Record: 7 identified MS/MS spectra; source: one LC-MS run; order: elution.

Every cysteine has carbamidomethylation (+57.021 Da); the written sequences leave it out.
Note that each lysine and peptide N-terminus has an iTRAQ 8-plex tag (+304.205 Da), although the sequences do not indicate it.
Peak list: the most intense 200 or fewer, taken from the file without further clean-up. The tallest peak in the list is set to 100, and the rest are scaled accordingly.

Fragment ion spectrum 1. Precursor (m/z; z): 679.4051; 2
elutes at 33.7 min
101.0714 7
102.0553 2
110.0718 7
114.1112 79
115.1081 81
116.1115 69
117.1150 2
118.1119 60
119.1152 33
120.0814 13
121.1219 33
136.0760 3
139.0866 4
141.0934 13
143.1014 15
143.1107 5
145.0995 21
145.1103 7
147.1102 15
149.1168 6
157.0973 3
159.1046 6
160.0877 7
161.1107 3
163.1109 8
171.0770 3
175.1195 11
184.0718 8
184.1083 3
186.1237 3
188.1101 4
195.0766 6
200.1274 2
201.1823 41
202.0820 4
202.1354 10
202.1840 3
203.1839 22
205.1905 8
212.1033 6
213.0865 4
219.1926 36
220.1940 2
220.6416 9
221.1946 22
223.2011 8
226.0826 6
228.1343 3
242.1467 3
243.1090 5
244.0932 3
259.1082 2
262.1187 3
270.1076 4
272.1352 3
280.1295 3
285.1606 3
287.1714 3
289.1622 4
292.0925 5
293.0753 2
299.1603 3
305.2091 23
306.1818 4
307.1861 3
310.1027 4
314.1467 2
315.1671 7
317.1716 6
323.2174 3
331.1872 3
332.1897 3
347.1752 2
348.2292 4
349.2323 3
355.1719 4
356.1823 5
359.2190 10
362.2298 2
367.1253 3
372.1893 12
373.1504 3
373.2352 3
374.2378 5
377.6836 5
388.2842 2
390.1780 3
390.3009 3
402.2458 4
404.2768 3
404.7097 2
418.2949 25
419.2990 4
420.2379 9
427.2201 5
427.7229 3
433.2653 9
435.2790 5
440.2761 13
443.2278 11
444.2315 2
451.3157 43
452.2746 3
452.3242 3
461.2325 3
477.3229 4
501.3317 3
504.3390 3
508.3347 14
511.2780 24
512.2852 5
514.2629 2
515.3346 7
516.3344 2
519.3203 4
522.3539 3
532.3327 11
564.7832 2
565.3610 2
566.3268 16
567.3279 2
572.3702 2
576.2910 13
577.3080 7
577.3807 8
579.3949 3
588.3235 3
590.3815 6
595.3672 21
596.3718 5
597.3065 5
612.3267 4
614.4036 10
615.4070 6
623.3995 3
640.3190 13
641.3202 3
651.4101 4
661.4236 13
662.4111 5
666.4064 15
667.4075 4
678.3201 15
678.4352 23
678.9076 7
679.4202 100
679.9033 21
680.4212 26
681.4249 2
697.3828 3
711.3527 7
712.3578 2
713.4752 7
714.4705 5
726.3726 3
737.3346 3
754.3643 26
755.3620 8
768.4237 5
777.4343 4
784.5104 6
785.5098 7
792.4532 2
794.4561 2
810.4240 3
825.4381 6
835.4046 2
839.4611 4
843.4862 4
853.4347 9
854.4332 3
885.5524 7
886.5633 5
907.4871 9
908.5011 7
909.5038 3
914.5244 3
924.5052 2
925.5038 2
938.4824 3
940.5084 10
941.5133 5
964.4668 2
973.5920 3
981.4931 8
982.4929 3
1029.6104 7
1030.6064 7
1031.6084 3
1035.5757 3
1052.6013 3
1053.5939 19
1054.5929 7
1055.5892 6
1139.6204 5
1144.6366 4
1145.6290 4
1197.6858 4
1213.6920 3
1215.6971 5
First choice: LTAAMDK
Est. probability: 90%
Backbone bonds with an ion: 6 of 6 | From protein: Transaldolase (C7M84_011274, A0A3R7M947)
Peaks accounted for: y1 (451.32), y3 (697.38), y4 (768.42), y5 (839.46), y5++ (420.24), y6 (940.51), b1 (418.29), b3 (590.38), b4 (661.42), b5 (792.45), b6 (907.49), b2-H2O (501.33), b3-H2O (572.37), a1 (390.30), tag reporter (114.11), tag reporter (115.11), tag reporter (116.11), tag reporter (117.12), tag reporter (118.11), tag reporter (119.12), tag reporter (121.12), b1 isotope (419.30), y6 isotope (941.51)

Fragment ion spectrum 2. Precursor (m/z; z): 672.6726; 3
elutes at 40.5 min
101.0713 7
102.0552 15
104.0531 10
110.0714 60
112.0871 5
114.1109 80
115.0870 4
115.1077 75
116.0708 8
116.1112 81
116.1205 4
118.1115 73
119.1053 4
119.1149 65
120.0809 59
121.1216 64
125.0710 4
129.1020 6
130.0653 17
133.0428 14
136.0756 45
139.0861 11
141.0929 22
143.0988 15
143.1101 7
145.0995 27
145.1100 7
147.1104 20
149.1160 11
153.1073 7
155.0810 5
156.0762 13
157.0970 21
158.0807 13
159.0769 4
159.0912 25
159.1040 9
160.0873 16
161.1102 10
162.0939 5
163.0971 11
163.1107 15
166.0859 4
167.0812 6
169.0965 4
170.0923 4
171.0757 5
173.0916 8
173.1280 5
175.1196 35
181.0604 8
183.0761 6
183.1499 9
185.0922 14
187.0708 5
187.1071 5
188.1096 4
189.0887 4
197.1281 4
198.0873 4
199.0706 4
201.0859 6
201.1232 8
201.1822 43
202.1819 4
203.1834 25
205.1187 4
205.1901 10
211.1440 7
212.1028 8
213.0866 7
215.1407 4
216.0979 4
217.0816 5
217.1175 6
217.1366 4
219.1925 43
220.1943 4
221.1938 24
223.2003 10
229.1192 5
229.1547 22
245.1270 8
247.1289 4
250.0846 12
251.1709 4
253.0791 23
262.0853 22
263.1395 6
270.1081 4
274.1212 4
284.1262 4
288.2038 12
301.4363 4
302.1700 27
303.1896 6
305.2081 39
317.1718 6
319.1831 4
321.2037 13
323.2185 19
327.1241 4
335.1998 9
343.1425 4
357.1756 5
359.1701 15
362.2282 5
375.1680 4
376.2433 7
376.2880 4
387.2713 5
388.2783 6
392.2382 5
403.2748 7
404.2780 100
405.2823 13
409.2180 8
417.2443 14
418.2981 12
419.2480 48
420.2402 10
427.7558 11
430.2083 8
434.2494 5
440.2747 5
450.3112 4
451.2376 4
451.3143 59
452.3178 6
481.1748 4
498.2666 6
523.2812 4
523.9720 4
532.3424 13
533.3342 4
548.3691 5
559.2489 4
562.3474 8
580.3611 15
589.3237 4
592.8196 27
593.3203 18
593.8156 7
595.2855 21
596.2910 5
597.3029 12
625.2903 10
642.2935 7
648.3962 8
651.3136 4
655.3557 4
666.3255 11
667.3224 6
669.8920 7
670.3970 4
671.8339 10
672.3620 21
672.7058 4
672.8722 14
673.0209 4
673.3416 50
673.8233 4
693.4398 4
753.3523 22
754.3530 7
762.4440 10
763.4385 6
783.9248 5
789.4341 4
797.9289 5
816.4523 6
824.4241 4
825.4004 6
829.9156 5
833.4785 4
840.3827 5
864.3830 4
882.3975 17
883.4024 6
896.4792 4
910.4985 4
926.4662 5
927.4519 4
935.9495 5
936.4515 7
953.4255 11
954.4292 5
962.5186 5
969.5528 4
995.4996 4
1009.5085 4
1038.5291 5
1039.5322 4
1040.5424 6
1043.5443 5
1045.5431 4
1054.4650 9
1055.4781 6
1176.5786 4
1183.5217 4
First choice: VPFNAETAESAGEFSR
Est. probability: 99%
Backbone bonds with an ion: 12 of 15 | From protein: VWFA domain-containing protein (C7M84_015310, A0A423SR26)
Peaks accounted for: y1 (175.12), y3 (409.22), y5 (595.29), y6 (666.33), y7 (753.35), y8 (882.40), y9 (953.43), y10 (1054.47), y11 (1183.52), b1 (404.28), b3 (648.40), b4 (762.44), b5 (833.48), b6 (962.52), y2-NH3 (245.13), y8-H2O (864.38), b5-NH3 (816.45), b7-H2O (1045.54), a1 (376.29), E immonium (102.06), R-NH3 immonium (112.09), tag reporter (114.11), tag reporter (115.11), tag reporter (116.11), tag reporter (116.12), tag reporter (118.11), tag reporter (119.11), tag reporter (119.11), tag reporter (121.12), b1 isotope (405.28), y5 isotope (596.29), y7 isotope (754.35), y8 isotope (883.40), y9 isotope (954.43)

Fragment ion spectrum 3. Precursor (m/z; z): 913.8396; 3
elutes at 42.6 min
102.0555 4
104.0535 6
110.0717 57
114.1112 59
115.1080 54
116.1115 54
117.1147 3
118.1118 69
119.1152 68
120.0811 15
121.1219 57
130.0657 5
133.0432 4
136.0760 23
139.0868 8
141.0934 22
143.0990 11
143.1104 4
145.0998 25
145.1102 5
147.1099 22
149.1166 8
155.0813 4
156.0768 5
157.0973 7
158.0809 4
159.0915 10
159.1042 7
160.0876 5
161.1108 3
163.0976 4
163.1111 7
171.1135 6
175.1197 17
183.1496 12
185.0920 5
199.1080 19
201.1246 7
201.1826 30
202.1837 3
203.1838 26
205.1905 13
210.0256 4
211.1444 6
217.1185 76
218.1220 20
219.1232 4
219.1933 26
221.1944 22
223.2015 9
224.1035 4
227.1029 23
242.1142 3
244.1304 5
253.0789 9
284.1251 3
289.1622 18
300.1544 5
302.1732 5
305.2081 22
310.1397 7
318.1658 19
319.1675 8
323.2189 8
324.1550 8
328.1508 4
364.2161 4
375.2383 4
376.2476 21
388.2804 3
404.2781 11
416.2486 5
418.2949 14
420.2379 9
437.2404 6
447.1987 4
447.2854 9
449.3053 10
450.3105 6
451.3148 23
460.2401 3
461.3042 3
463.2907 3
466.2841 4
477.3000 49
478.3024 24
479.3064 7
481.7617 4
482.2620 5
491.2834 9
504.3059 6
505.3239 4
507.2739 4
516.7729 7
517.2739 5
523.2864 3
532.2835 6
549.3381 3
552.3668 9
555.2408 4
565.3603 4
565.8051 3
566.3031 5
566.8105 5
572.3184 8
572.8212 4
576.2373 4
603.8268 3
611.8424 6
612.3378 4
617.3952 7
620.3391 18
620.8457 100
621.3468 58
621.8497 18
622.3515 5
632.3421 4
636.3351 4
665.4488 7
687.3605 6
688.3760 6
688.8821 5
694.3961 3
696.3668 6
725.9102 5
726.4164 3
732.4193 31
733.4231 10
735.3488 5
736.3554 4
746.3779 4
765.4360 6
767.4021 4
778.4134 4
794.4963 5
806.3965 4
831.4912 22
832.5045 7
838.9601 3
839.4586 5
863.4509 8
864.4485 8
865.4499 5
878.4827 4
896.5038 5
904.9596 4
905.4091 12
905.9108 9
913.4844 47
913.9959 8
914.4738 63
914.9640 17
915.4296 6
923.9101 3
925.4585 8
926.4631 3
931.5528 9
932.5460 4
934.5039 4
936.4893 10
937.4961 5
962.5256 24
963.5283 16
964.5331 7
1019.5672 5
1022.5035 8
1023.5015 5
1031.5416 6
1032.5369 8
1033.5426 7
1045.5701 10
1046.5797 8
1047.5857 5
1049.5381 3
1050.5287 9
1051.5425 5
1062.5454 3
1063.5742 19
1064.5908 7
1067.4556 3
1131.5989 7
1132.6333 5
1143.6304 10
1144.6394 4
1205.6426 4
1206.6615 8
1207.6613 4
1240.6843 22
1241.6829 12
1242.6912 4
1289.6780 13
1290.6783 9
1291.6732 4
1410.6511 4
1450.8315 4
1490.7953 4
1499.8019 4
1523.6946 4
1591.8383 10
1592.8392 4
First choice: AAGLDVMTPEPLPPDHELTK
Est. probability: 90%
Backbone bonds with an ion: 16 of 19 | From protein: Glyoxylate reductase/hydroxypyruvate reductase (C7M84_005443, A0A423THN1)
Peaks accounted for: y1 (451.31), y2 (552.37), y3 (665.45), y4 (794.50), y5 (931.55), y5++ (466.28), y7 (1143.63), y7++ (572.32), y8 (1240.68), y8++ (620.85), y10 (1450.83), y10++ (725.91), y12++ (838.96), b1 (376.25), b2 (447.29), b3 (504.31), b4 (617.40), b5 (732.42), b6 (831.49), b7 (962.53), b8 (1063.57), b10 (1289.68), b12 (1499.80), y8-H2O++ (611.84), b8-H2O (1045.57), internal-PPD (310.14), internal-PEP (324.16), internal-TPE (328.15), internal-PEPL (437.24), internal-PPDH (447.20), internal-PPDHE (576.24), E immonium (102.06), M immonium (104.05), H immonium (110.07), tag reporter (114.11), tag reporter (115.11), tag reporter (116.11), tag reporter (117.11), tag reporter (118.11), tag reporter (119.12), tag reporter (121.12), y7++ isotope (572.82), y8++ isotope (621.35), y8++ 2nd isotope (621.85), y8++ 3rd isotope (622.35), y10++ isotope (726.42), b5 isotope (733.42), y12++ isotope (839.46), b7 isotope (963.53), b7 2nd isotope (964.53), b8-H2O isotope (1046.58), b8-H2O 2nd isotope (1047.59), y7 isotope (1144.64), y8 isotope (1241.68), y8 2nd isotope (1242.69), b10 isotope (1290.68), b10 2nd isotope (1291.67)

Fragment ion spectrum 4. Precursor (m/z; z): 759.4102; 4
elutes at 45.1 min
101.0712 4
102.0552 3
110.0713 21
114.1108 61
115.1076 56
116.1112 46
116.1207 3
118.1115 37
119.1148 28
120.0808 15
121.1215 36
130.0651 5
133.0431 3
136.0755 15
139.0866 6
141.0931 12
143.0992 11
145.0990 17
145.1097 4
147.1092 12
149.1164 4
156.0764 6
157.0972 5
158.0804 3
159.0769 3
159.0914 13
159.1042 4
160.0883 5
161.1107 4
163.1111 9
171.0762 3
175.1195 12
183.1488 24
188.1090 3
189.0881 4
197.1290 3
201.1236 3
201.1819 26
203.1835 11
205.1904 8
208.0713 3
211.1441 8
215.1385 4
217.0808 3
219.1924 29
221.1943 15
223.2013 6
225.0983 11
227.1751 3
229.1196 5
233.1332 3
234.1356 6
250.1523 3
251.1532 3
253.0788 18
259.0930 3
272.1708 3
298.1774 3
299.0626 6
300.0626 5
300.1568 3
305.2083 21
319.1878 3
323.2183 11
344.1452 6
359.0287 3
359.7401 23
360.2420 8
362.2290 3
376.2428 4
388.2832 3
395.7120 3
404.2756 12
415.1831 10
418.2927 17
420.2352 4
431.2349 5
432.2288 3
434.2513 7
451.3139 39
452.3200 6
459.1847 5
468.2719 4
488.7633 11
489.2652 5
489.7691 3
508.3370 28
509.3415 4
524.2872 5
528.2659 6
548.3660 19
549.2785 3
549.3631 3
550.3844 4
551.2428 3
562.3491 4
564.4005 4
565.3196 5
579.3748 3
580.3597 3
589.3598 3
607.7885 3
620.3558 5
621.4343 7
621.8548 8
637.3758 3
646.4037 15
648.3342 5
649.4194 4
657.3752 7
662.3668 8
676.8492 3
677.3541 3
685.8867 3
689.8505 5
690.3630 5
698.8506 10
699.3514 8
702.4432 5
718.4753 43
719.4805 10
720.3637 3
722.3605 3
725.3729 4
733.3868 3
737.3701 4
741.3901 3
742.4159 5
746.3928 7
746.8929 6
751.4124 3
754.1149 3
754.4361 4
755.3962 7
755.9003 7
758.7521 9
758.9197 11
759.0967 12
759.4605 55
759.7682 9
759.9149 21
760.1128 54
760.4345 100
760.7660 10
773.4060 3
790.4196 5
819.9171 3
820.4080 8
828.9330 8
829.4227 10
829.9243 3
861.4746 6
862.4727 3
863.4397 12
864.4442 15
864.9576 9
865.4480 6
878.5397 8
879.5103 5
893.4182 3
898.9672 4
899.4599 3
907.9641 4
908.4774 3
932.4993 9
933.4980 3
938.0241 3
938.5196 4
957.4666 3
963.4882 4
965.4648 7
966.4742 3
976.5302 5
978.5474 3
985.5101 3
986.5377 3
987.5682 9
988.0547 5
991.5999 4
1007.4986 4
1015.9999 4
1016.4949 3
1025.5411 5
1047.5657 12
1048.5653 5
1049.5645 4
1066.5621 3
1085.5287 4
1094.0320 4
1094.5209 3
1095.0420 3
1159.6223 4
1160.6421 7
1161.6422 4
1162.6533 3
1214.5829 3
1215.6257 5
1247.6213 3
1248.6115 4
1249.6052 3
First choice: ELDQAAPEHTIFASNTSSLPIGK
Est. probability: 99%
Backbone bonds with an ion: 15 of 22 | From protein: Hydroxyacyl-coenzyme A dehydrogenase, mitochondrial (C7M84_008570, A0A3R7QAN5)
Peaks accounted for: y1 (451.31), y2 (508.34), y3 (621.43), y4 (718.48), y4++ (359.74), b1 (434.25), b3 (662.37), b4 (790.42), b5 (861.47), b6 (932.50), b9++ (648.33), b10++ (698.85), b11++ (755.40), b12++ (828.93), b13++ (864.44), b14++ (907.96), y12-H2O++ (754.44), b4-NH3 (773.41), b10-H2O++ (689.85), b11-H2O++ (746.39), b12-H2O++ (819.92), b12-NH3++ (820.41), b14-H2O++ (898.97), b18-NH3++ (1094.03), internal-SLP (298.18), Q immonium (101.07), E immonium (102.06), H immonium (110.07), tag reporter (114.11), tag reporter (115.11), tag reporter (116.11), tag reporter (116.12), tag reporter (118.11), tag reporter (119.11), tag reporter (121.12), y4++ isotope (360.24), y1 isotope (452.32), y2 isotope (509.34), b10++ isotope (699.35), y4 isotope (719.48), b11-H2O++ isotope (746.89), b11++ isotope (755.90), b5 isotope (862.47), b6 isotope (933.50)

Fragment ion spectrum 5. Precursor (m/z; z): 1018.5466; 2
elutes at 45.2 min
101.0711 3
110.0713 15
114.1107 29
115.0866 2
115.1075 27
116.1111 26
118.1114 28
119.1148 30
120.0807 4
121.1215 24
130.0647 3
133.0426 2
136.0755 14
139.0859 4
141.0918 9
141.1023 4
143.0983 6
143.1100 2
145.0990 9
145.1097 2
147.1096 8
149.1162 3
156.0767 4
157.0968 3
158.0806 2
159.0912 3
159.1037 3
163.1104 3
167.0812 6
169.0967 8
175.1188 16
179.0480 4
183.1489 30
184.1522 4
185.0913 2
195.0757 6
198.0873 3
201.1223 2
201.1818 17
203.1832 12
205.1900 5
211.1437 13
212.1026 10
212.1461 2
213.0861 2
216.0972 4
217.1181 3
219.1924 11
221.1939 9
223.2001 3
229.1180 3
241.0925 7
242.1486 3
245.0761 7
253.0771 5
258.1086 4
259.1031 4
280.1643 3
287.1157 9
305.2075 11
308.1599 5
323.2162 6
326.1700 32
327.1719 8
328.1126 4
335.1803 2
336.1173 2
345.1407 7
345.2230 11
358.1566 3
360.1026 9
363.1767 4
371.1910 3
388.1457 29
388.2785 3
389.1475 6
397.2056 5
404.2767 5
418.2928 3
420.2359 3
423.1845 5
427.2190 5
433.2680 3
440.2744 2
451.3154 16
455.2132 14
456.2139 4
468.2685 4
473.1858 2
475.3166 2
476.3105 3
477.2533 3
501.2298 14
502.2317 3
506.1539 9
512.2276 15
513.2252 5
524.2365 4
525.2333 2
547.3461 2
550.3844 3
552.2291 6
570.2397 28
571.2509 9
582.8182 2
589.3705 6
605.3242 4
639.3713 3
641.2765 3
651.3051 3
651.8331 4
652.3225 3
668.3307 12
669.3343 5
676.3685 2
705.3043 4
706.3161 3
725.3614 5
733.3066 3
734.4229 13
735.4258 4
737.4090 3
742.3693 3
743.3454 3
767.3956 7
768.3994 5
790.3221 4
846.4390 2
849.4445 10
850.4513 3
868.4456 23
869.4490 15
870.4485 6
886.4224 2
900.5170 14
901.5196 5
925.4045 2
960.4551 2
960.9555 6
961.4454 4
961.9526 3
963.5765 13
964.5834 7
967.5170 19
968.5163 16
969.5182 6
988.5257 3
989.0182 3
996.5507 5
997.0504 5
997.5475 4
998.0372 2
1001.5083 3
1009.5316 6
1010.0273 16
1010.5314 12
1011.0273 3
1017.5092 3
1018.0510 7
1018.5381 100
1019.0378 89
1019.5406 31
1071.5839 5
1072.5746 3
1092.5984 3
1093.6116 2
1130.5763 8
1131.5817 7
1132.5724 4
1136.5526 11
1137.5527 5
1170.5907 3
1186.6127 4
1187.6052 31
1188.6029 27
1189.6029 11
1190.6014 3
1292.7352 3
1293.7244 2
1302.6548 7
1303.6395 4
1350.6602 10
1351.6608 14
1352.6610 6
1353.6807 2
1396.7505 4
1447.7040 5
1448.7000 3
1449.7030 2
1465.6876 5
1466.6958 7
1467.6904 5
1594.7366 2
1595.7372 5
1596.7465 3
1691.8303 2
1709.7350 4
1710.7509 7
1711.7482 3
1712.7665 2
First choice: QRPVDTADDFIEGLR
Est. probability: 90%
Backbone bonds with an ion: 9 of 14
Peaks accounted for: y1 (175.12), y3 (345.22), y6 (734.42), y7 (849.44), y10 (1136.55), y12 (1350.66), y13 (1447.70), b1 (433.27), b2 (589.37), b5 (900.52), b9 (1302.65), b9++ (651.83), b10++ (725.36), b8-NH3 (1170.59), p-H2O++ (1009.53), p-NH3++ (1010.03), p++ (1018.54), Q immonium (101.07), tag reporter (114.11), tag reporter (115.11), tag reporter (116.11), tag reporter (118.11), tag reporter (119.11), tag reporter (121.12), y6 isotope (735.43), y7 isotope (850.45), b5 isotope (901.52), p-NH3++ isotope (1010.53), p-NH3++ 2nd isotope (1011.03), p++ isotope (1019.04), p++ 2nd isotope (1019.54), y10 isotope (1137.55), y12 isotope (1351.66), y12 2nd isotope (1352.66), y13 isotope (1448.70), y13 2nd isotope (1449.70)

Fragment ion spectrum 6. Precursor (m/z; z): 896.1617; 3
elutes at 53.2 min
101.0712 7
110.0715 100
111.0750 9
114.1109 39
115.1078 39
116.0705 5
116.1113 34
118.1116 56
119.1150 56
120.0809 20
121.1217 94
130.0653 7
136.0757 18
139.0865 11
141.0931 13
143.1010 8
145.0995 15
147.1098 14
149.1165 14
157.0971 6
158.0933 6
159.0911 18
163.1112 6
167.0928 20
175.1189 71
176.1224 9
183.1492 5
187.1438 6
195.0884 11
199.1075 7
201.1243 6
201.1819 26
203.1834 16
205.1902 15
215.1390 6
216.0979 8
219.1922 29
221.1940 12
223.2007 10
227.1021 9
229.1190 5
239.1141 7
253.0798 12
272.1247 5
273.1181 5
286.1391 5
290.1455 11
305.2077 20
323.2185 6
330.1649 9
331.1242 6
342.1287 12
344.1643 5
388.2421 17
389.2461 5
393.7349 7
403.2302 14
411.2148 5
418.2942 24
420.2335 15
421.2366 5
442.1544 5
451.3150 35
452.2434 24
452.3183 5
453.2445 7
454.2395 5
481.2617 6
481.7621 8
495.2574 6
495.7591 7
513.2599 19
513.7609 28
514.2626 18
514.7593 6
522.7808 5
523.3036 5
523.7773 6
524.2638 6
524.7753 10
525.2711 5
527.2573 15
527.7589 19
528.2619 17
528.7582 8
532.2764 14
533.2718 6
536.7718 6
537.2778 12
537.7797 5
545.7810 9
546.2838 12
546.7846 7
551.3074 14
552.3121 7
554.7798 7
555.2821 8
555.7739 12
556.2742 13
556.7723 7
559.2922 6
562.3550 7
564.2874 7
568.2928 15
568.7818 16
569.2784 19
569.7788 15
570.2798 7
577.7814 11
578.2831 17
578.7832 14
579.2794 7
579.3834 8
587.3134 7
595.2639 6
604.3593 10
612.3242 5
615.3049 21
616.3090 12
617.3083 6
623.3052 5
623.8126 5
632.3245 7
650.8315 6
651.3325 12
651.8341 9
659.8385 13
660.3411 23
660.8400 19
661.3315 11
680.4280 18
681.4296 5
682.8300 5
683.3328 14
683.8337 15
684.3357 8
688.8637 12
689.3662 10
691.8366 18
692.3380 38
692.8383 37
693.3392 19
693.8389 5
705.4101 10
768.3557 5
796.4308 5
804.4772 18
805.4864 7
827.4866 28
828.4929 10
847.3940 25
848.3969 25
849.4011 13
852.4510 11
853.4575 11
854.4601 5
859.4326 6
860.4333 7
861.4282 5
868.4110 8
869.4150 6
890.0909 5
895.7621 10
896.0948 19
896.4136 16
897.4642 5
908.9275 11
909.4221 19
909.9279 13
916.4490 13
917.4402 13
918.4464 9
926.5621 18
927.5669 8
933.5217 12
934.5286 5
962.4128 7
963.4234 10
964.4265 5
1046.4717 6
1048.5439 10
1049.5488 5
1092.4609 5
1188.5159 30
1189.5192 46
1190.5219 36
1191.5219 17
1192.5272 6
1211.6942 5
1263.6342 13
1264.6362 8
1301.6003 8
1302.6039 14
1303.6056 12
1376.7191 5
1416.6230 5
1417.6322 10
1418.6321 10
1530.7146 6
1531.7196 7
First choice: LGETVEDSQLVDGIVFTQK
Est. probability: 90%
Backbone bonds with an ion: 14 of 18 | From protein: T-complex protein 1 subunit delta (C7M84_016261, A0A423SNI6)
Peaks accounted for: y1 (451.32), y2 (579.38), y3 (680.43), y4 (827.49), y5 (926.56), y8 (1211.69), b1 (418.29), b3 (604.36), b4 (705.41), b5 (804.48), b6 (933.52), b7 (1048.54), b9 (1263.63), b10 (1376.72), y2-NH3 (562.36), Q immonium (101.07), tag reporter (114.11), tag reporter (115.11), tag reporter (116.11), tag reporter (118.11), tag reporter (119.12), tag reporter (121.12), y1 isotope (452.32), y3 isotope (681.43), b5 isotope (805.49), y4 isotope (828.49), y5 isotope (927.57), b6 isotope (934.53), b7 isotope (1049.55), b9 isotope (1264.64)

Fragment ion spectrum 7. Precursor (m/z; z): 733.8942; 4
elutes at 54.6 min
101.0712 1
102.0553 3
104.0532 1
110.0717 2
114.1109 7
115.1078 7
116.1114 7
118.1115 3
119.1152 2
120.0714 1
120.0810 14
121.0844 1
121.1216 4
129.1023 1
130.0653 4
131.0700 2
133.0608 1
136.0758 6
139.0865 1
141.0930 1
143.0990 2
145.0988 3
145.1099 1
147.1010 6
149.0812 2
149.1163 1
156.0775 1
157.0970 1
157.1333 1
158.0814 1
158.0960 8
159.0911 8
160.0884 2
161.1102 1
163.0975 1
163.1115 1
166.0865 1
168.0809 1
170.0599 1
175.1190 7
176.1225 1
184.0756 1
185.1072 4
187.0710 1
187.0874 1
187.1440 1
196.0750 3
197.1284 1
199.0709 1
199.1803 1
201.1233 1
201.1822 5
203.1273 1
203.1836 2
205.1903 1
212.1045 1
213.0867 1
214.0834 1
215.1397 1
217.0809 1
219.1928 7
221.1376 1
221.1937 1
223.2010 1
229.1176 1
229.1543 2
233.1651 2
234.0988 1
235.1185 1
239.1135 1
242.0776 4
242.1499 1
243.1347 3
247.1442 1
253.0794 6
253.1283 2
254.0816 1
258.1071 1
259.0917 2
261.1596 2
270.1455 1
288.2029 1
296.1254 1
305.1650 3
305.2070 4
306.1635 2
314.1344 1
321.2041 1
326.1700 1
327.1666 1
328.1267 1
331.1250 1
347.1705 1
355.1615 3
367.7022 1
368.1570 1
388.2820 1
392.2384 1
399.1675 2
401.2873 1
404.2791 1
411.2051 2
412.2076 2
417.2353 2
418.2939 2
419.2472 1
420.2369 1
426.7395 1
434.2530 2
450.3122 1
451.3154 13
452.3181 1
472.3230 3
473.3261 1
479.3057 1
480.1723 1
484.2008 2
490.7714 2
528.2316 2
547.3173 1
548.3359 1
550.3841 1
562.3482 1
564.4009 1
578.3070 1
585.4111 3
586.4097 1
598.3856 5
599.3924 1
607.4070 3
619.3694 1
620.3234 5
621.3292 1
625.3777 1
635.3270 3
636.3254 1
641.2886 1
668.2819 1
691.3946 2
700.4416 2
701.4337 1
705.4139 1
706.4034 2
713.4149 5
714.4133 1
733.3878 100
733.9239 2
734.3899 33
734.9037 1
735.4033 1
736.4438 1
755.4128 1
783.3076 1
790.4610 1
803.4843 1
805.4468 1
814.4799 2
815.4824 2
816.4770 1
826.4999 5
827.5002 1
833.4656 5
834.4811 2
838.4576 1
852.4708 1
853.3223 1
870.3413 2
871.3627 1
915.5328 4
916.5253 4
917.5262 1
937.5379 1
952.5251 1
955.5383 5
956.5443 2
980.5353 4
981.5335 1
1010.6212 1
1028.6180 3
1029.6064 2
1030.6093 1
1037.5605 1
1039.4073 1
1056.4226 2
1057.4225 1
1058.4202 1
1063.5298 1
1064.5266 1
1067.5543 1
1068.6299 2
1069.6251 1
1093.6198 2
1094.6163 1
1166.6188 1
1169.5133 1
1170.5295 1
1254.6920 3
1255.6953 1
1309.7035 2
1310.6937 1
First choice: ESNVVFLFVNPDTVDSEEGVK
Est. probability: 90%
Backbone bonds with an ion: 12 of 20 | From protein: Mediator complex subunit 16 C-terminal domain-containing protein (C7M84_022804, A0A423U5S6)
Peaks accounted for: y1 (451.32), y2 (550.38), y3 (607.41), y4 (736.44), y6 (952.53), y7 (1067.55), y8 (1166.62), b1 (434.25), b3 (635.33), b5 (833.47), b6 (980.54), b7 (1093.62), E immonium (102.06), tag reporter (114.11), tag reporter (115.11), tag reporter (116.11), tag reporter (118.11), tag reporter (119.12), tag reporter (121.12), y1 isotope (452.32), b3 isotope (636.33), b6 isotope (981.53), b7 isotope (1094.62)

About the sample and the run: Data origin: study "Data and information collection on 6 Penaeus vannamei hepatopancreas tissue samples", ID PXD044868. Sample from Penaeus vannamei. Conditions of this sample: material: hepatopancreas; treatment: white spot syndrome virus infection; time: 12 h post infection. Digested with trypsin. Spectrometer: Q Exactive HF.